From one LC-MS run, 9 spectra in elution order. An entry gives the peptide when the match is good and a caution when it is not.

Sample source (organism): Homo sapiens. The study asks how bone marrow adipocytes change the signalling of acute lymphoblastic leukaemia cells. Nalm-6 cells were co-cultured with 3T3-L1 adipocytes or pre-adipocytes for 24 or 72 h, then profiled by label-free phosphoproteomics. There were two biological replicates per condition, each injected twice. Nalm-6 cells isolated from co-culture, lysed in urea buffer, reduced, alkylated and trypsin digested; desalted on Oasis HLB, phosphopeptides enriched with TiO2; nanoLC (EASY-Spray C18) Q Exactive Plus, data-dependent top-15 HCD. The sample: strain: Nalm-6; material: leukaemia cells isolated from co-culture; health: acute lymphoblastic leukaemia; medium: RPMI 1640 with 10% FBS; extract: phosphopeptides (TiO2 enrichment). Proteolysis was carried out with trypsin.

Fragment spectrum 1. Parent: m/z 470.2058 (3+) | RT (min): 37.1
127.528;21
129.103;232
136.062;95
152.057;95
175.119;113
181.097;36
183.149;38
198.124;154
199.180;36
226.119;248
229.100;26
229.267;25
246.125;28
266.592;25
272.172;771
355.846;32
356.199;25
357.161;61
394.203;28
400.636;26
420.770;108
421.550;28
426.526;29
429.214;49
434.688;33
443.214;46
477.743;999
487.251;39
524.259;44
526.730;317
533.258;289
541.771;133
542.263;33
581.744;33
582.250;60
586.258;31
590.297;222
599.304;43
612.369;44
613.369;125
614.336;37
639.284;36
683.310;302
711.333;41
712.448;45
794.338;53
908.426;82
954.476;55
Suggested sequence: MPQPSSGRES(+79.97)PR, probability 0.90 / MPQPSS(+79.97)GRESPR, probability 0.05
Theoretical neutral mass: 1407.5966 Da
What each peak is (first sequence): y1 175.119 | int PQ-CO 198.124 | int PQ 226.119 | b2 229.100 | y2 272.172 | b3 357.161 | y11^3 426.526 | y8-H3PO4^2 429.214 | y7^2 434.688 | y9-H3PO4^2 477.743 | y9^2 526.730 | y10-H3PO4^2 541.771 | y10-NH3^2 582.250 | y11-H3PO4^2 590.297 | y11^2 639.284 | y9-H3PO4 954.476

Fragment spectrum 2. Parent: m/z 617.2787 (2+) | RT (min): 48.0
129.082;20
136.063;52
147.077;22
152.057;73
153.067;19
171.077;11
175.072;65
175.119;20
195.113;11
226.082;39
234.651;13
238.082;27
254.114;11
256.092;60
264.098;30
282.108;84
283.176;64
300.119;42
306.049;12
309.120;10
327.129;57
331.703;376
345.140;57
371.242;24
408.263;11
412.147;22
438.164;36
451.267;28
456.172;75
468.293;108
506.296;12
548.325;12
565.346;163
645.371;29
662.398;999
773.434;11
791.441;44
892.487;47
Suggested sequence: SSS(+79.97)TEPPPPVR, probability 0.90 / S(+79.97)SSTEPPPPVR, probability 0.05
Theoretical neutral mass: 1232.5438 Da
What each peak is (first sequence): a2 147.077 | b2 175.072 | y1 175.119 | int PP 195.113 | y5^2 283.176 | y6^2 331.703 | b4-H3PO4 345.140 | y3 371.242 | y4-NH3 451.267 | y4 468.293 | y5-NH3 548.325 | y5 565.346 | y6-NH3 645.371 | y6 662.398 | y7-H2O 773.434 | y7 791.441 | y8 892.487

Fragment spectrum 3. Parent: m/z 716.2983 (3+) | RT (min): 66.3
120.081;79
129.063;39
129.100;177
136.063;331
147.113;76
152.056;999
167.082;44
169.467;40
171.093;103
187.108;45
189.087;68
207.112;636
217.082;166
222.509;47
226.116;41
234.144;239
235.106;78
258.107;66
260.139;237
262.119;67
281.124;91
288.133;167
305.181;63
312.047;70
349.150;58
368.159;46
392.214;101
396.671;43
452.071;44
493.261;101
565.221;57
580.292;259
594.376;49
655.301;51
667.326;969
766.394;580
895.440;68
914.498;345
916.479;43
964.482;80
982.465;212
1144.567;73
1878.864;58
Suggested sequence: SFNYS(+79.97)PNSSTSEVSSTSASK, probability 0.75 / SFNYSPNS(+79.97)STSEVSSTSASK, probability 0.10 / SFNYSPNSS(+79.97)TSEVSSTSASK, probability 0.05
What each peak is (first sequence): imm. F 120.081 | y1-H2O 129.100 | y1 147.113 | int VS 187.108 | int ST 189.087 | a2 207.112 | int SE 217.082 | y2 234.144 | b2 235.106 | int FN 262.119 | y3 305.181 | b3 349.150 | y4 392.214 | y5 493.261 | y6 580.292 | y7 667.326 | y8 766.394 | y9 895.440 | y10 982.465

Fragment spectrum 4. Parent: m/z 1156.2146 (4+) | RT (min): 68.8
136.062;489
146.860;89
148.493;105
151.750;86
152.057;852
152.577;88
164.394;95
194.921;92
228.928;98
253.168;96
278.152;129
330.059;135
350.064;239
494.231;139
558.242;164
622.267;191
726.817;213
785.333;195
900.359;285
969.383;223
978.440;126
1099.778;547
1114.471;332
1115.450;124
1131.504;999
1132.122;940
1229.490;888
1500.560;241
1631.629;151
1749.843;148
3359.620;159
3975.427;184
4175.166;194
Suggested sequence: RQS(+79.97)GLYDSQNPPTVNNC(+57.02)AQDRES(+79.97)PDGSYTEEQSQESEMK, probability 0.25 / RQS(+79.97)GLYDSQNPPTVNNC(+57.02)AQDRESPDGSYTEEQS(+79.97)QESEMK, probability 0.10 / RQS(+79.97)GLYDSQNPPTVNNC(+57.02)AQDRESPDGS(+79.97)YTEEQSQESEMK, probability 0.05 / RQS(+79.97)GLYDSQNPPTVNNC(+57.02)AQDRESPDGSY(+79.97)TEEQSQESEMK, probability 0.05
What each peak is (first sequence): y2 278.152 | y4 494.231 | b5 622.267 | b6 785.333 | b7 900.359 | b8-H2O 969.383 | b9 1115.450 | b10 1229.490

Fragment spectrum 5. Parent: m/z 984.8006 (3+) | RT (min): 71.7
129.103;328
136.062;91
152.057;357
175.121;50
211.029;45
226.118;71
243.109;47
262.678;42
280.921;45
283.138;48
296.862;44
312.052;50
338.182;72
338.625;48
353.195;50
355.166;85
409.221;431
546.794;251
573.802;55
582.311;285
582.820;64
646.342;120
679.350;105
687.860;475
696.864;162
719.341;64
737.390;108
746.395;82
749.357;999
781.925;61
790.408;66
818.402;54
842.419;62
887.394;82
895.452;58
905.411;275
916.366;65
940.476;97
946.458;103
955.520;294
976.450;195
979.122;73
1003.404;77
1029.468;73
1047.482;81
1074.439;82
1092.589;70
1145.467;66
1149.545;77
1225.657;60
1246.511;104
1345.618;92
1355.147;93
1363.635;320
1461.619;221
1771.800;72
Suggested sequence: KNQTALDALHAQTVSQTAASS(+79.97)PQDAYR, probability 0.95
Theoretical neutral mass: 2951.3774 Da
What each peak is: y1 175.121 | b2-NH3 226.118 | int NQ 243.109 | y2 338.182 | b3-H2O 353.195 | y3 409.221 | b10^2 546.794 | b11-NH3^2 573.802 | b11^2 582.311 | b12^2 646.342 | b13-H2O^2 687.860 | b13^2 696.864 | b14-H2O^2 737.390 | b14^2 746.395 | y6 749.357 | b17-H2O^2 895.452 | y8-H3PO4 905.411 | y7 916.366 | b9 955.520 | y9-H3PO4 976.450 | precursor-NH3^3 979.122 | y8 1003.404 | y10-H3PO4 1047.482 | y9 1074.439 | b10 1092.589 | y10 1145.467 | y11 1246.511 | y13-H3PO4 1363.635 | y13 1461.619 | y16-H2O 1771.800

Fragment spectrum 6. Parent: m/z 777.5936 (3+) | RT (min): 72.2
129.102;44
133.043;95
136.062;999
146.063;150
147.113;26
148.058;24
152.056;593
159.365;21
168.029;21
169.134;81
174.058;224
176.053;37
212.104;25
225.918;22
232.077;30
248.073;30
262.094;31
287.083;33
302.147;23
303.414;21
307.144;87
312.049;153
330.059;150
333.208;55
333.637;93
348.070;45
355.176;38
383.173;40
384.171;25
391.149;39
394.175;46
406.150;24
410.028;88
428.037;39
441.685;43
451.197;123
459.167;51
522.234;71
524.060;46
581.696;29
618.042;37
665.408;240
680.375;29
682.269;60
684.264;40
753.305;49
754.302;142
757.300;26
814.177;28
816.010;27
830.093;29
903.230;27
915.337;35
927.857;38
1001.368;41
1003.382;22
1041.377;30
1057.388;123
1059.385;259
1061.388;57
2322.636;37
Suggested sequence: (+42.01)-M(+15.99)DPNC(+57.02)SC(+57.02)AAGVS(+79.97)C(+57.02)TC(+57.02)AGSC(+57.02)K, probability 0.70 / (+42.01)-M(+15.99)DPNC(+57.02)SC(+57.02)AAGVSC(+57.02)T(+79.97)C(+57.02)AGSC(+57.02)K, probability 0.15 / (+42.01)-M(+15.99)DPNC(+57.02)S(+79.97)C(+57.02)AAGVSC(+57.02)TC(+57.02)AGSC(+57.02)K, probability 0.05
What each peak is (first sequence): y1-H2O 129.102 | imm. C(cam) 133.043 | y1 147.113 | y2 307.144 | y3 394.175 | y4 451.197 | y5 522.234 | y6 682.269

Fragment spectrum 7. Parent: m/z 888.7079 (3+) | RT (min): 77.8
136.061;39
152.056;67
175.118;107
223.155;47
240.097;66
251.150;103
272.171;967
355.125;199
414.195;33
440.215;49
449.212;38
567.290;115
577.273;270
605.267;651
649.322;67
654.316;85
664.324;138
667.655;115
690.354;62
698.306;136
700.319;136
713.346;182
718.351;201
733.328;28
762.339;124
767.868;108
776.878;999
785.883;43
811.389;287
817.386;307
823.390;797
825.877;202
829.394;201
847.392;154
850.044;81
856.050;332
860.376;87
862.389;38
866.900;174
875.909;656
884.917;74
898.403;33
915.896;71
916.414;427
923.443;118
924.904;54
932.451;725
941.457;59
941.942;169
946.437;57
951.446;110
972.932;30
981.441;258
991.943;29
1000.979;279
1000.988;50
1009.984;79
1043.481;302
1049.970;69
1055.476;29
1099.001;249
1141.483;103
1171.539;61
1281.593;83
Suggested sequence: (-17.03)-QQDLHLES(+79.97)PQRQPEYSPES(+79.97)PR, probability 0.90 / (-17.03)-QQDLHLES(+79.97)PQRQPEYS(+79.97)PESPR, probability 0.10
Theoretical neutral mass: 2663.1054 Da
What each peak is (first sequence): y1 175.118 | int LH-CO 223.155 | b2 240.097 | int LH 251.150 | y2 272.171 | b3 355.125 | y5-H3PO4 567.290 | a5 577.273 | b5 605.267 | b11-H3PO4^2 649.322 | y6-H3PO4 654.316 | y11-H3PO4^2 664.324 | a6 690.354 | b11^2 698.306 | b12-H3PO4^2 713.346 | b6 718.351 | b12^2 762.339 | y13-H3PO4^2 776.878 | y7-H3PO4 817.386 | b7 847.392 | precursor-H3PO4^3 856.050 | y14-H3PO4^2 860.376 | b8-H3PO4 916.414 | y15-H3PO4^2 924.904 | b16-H3PO4^2 951.446 | y16-H3PO4^2 981.441 | y9-H3PO4 1043.481 | y17-H3PO4^2 1049.970 | y10-H3PO4 1171.539

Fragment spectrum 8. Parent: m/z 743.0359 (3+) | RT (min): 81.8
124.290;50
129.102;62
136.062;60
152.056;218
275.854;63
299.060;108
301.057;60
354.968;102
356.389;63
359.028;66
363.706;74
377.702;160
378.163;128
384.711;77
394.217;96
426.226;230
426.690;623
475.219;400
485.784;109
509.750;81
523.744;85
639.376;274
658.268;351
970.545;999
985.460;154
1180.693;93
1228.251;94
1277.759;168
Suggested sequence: GPRT(+79.97)PS(+79.97)PPPPIPEDIALGKK, probability 0.90
Theoretical neutral mass: 2226.0851 Da
What each peak is: y1-H2O 129.102 | b7-H3PO4^2 378.163 | b4-H3PO4 394.217 | b8-H3PO4^2 426.690 | b9-H3PO4^2 475.219 | y9^2 485.784 | b10-H3PO4^2 523.744 | y12^2 639.376 | b6-H3PO4 658.268 | y9 970.545 | y11 1180.693 | y12 1277.759

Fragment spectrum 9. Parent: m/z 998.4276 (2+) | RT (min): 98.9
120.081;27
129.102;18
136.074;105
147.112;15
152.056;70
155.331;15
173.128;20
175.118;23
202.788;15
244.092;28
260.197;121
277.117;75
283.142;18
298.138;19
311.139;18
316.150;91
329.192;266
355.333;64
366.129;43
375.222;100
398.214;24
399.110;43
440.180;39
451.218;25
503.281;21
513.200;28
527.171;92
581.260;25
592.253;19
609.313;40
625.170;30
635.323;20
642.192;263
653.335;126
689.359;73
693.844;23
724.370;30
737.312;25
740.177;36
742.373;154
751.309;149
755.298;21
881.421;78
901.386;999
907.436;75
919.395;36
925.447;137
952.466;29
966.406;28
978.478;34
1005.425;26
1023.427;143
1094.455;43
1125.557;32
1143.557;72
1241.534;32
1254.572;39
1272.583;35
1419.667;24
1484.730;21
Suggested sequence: ISDYFEFAGGSAPGTS(+79.97)PGR, probability 0.98
Theoretical neutral mass: 1994.8411 Da
What each peak is: imm. F 120.081 | imm. Y 136.074 | a2 173.128 | y1 175.118 | b3-H2O 298.138 | b3 316.150 | y3 329.192 | int SDY 366.129 | y4-H3PO4 398.214 | int YFE 440.180 | int SDYF 513.200 | y7-H3PO4 653.335 | y8-H3PO4 724.370 | b6-H2O 737.312 | y7 751.309 | y11-H3PO4 925.447 | y10 966.406 | y11-H2O 1005.425 | y11 1023.427 | y12 1094.455 | y13-H3PO4 1143.557 | y13 1241.534 | y14-H3PO4 1272.583 | y15-H3PO4 1419.667